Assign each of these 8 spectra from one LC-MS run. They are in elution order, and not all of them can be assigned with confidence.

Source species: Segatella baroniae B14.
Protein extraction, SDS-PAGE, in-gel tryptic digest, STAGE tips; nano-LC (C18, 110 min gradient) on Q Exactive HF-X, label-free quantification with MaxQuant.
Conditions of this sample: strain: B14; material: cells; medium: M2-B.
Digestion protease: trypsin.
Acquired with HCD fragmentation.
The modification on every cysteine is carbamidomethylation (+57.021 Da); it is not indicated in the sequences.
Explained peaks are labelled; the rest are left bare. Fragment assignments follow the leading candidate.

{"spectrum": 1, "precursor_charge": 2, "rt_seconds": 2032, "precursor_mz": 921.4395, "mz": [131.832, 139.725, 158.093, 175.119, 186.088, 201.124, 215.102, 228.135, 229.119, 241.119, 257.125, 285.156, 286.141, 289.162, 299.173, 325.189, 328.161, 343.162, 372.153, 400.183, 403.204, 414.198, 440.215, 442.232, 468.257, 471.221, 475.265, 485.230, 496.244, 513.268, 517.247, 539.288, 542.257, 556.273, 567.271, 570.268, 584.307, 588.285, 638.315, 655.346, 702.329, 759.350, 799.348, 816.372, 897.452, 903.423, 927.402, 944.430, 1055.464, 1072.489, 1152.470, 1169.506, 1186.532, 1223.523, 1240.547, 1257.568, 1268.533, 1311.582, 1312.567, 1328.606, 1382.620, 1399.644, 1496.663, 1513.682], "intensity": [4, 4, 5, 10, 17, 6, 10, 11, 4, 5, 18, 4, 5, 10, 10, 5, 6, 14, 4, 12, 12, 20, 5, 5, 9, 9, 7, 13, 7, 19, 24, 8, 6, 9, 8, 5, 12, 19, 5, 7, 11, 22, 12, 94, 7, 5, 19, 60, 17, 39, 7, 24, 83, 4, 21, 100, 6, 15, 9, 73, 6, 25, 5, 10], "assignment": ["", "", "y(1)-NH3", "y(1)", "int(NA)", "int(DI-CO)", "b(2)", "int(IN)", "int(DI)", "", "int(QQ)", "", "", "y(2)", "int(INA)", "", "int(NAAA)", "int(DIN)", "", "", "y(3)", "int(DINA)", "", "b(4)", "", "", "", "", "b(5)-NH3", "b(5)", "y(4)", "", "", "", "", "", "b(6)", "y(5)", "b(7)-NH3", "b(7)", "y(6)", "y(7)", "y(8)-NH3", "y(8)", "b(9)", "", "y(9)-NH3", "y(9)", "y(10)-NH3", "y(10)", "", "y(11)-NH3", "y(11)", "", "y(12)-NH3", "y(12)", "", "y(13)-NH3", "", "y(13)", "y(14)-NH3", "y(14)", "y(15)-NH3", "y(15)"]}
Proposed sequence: VDINAAANQQGGNANNNR picked at isotope +1 (0.99)
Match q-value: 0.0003

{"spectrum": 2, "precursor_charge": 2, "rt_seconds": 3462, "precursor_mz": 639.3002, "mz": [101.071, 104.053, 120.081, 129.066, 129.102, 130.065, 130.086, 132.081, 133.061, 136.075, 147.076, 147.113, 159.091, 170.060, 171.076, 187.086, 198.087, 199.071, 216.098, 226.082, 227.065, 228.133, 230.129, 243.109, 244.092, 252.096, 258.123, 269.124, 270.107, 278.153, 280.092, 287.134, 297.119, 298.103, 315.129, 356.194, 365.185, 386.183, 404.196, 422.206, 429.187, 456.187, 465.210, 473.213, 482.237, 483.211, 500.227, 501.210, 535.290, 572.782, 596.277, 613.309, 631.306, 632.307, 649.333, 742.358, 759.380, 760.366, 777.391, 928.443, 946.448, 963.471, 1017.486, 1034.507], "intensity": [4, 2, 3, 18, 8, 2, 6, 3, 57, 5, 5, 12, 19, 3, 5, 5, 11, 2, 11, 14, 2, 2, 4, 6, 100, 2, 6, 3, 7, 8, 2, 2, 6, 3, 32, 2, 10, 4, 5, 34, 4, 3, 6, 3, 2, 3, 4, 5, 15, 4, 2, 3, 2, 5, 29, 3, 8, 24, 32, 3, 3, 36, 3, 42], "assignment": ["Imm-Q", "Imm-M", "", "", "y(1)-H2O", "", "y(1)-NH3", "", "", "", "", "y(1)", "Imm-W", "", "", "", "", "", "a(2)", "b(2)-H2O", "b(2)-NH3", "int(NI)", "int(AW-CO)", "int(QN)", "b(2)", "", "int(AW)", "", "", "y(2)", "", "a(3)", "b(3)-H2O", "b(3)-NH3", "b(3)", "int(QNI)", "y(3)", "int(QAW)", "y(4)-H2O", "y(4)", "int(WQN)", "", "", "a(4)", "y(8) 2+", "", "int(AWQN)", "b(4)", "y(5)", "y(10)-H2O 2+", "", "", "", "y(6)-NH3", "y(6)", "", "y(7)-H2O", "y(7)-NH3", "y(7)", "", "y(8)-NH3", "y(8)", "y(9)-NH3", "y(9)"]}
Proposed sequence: N[Deamidated]QAWQNIGSMK (0.95)
Mass error: -0.9 ppm

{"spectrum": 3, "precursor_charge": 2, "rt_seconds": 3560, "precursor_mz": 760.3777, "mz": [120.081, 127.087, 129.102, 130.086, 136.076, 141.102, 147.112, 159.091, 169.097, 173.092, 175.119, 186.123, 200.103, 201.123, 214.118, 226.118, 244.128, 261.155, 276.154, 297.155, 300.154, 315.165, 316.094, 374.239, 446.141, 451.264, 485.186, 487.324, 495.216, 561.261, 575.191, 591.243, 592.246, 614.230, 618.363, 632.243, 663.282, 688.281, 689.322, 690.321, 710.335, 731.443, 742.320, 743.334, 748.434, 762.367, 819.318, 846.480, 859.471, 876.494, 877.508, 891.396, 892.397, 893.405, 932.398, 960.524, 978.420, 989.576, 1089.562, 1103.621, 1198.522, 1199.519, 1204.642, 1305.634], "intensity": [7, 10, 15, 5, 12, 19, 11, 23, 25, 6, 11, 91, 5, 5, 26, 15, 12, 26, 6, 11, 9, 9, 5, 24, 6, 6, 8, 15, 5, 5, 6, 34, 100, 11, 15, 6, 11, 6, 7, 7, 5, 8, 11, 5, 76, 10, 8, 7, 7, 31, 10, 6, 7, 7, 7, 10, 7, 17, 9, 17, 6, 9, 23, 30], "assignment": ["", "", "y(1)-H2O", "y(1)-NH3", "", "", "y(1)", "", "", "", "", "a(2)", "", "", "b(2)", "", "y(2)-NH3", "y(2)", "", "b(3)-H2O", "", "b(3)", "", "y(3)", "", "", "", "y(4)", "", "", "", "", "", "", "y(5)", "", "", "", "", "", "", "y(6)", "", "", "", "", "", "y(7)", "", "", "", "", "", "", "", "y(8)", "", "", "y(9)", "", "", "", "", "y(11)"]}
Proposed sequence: NVTDENDLMIINK picked at isotope +1 (0.99)
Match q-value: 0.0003

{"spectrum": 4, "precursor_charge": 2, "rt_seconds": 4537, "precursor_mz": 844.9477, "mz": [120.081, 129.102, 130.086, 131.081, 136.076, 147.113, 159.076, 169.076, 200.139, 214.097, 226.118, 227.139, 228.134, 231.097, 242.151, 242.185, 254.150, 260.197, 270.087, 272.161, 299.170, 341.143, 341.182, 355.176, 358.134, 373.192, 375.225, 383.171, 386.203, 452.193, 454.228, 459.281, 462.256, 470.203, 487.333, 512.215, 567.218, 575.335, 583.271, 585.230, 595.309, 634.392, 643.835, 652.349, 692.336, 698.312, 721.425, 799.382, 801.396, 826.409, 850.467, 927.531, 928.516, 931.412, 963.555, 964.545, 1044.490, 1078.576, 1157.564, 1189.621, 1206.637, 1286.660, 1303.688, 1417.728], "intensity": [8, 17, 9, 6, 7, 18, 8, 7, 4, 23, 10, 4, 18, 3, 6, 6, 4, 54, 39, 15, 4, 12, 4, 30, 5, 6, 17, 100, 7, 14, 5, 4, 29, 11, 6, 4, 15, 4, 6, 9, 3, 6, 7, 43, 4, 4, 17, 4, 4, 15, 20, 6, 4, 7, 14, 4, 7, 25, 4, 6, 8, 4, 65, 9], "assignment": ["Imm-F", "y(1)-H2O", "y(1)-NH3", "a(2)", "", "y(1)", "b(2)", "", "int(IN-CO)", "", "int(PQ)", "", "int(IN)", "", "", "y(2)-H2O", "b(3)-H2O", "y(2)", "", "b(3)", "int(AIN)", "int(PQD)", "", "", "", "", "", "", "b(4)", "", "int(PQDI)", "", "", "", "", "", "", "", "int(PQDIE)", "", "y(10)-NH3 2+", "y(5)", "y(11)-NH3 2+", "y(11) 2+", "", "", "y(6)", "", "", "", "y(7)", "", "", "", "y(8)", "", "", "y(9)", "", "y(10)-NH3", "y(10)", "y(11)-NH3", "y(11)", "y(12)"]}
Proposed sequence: SAINPQDIESFNILK (0.99)
Mass error: +1.6 ppm | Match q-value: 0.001 | Specificity: one end was not made by the enzyme

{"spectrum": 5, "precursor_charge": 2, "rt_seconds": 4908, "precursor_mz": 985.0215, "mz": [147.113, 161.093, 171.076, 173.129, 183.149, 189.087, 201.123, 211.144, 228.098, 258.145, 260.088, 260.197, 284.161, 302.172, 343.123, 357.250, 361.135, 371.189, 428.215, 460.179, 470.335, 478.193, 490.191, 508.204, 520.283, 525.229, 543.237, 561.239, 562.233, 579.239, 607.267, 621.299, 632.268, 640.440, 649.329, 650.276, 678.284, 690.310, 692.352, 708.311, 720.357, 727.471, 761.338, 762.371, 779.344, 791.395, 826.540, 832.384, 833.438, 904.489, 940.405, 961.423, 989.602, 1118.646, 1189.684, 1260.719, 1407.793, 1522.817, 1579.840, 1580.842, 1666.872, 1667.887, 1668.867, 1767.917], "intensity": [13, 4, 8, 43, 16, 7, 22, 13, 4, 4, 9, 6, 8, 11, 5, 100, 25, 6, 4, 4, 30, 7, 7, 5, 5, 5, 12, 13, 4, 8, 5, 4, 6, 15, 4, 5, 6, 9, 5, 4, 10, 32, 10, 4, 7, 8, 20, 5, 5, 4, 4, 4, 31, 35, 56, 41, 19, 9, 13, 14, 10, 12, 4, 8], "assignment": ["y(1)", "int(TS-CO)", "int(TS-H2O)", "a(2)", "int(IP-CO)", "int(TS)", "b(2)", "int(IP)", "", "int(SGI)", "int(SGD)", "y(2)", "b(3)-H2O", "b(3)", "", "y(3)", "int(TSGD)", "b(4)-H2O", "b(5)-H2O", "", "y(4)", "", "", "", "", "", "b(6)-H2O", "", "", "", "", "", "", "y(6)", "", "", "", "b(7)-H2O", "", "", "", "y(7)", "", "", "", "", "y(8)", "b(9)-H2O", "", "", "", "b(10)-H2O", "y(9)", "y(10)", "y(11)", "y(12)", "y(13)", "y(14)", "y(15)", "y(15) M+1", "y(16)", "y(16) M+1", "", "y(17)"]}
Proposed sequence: SITSGDFAAEYVSGIIPIK picked at isotope +1 (0.99)
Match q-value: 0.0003

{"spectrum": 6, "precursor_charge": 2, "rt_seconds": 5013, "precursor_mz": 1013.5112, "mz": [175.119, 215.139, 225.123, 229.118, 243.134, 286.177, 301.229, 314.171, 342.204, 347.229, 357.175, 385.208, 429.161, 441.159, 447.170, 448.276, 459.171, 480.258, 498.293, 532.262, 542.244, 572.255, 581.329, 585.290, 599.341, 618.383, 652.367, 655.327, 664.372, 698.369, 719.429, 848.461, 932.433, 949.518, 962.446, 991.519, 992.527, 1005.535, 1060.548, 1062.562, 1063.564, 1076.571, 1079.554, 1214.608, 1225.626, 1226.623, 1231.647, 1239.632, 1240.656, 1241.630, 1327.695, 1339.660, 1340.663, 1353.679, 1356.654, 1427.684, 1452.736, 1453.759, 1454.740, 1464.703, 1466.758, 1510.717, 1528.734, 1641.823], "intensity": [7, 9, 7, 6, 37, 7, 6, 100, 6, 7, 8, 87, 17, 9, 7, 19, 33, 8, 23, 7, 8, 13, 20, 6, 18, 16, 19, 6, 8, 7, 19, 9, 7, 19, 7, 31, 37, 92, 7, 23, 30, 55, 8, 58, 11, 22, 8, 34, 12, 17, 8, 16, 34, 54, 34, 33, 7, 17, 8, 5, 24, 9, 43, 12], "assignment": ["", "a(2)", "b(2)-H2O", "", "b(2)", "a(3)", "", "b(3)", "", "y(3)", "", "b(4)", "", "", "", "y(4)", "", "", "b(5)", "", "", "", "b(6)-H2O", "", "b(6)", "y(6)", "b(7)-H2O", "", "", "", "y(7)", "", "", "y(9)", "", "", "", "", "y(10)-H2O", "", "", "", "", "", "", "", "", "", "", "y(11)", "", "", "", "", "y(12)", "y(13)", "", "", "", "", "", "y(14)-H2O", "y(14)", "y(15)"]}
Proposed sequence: [Formyl]-TLAALTADYETETGLTTVK (0.75); or T[Formyl]LAALTADYETETGLTTVK (0.15)

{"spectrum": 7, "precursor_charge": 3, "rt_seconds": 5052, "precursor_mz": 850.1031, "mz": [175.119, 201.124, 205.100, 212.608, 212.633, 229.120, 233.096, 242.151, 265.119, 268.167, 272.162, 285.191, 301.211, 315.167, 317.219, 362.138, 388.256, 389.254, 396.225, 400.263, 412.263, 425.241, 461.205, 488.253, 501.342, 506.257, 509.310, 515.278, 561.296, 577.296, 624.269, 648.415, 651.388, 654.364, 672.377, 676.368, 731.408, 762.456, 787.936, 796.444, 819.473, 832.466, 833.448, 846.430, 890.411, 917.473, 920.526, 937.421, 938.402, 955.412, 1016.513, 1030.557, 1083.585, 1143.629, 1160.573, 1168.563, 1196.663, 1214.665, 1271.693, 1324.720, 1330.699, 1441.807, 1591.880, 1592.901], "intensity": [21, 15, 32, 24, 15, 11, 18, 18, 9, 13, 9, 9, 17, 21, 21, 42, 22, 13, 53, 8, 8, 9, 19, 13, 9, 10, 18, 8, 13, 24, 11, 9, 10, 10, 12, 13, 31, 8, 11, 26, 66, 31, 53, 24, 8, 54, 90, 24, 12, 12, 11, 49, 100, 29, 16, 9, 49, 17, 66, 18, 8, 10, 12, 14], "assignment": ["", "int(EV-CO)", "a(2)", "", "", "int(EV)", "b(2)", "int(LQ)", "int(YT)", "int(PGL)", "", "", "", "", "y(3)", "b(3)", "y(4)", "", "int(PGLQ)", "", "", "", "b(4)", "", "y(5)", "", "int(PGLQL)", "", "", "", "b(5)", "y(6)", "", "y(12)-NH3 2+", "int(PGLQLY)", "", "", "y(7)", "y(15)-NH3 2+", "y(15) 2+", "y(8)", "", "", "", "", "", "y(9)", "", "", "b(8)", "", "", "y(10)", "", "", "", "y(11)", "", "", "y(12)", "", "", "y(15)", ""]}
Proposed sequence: TMEVYTTEPGLQLYTGNFLAGIK picked at isotope +2 (0.99)
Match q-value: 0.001

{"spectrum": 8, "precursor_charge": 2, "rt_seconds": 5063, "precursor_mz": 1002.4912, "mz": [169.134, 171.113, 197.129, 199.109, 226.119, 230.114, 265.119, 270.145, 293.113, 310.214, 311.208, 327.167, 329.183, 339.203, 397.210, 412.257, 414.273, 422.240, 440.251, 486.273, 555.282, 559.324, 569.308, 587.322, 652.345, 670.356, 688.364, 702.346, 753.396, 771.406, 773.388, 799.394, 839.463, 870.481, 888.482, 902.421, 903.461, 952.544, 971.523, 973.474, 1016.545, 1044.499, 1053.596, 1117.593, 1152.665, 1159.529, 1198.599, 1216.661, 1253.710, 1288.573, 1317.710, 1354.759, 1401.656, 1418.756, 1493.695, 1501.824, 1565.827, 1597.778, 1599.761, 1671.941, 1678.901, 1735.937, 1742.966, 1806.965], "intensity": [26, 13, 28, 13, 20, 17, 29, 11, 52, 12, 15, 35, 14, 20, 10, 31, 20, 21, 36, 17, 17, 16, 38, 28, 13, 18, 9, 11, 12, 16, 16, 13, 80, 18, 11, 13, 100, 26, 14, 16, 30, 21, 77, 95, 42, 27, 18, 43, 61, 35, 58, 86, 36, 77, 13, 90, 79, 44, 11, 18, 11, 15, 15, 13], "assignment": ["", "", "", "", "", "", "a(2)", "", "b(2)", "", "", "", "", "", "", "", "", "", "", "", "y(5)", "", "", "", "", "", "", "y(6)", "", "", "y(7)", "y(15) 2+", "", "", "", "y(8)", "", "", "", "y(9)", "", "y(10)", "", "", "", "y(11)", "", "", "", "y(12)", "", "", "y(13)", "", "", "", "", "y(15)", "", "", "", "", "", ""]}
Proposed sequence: YEIPVIEDAAEAFGSTYK picked at isotope +1 (0.99)
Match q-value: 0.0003